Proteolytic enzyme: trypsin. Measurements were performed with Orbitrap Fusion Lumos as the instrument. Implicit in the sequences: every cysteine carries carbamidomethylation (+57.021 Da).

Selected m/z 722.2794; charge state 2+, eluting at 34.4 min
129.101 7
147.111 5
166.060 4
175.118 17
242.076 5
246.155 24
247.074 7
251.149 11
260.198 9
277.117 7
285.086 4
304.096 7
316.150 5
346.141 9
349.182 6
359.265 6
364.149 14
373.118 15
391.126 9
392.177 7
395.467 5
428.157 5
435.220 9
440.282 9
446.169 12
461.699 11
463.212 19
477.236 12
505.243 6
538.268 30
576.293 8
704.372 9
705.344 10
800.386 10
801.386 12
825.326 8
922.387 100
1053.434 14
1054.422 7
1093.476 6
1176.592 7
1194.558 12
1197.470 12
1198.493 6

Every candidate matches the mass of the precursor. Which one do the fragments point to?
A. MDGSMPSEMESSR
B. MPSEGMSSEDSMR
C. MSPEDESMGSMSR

Final answer: A, MDGSMPSEMESSR. Matched ions (b and y): 10 for A, 1 for B and 1 for C.

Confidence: firm
Peak annotations:
y_1: 175.118
y_3: 349.182
y_7: 825.326
y_8: 922.387
y_8(2+): 461.699
y_9: 1053.434
y_11: 1197.470
b_2: 247.074
b_3: 304.096
b_4: 391.126
b_4-H2O: 373.118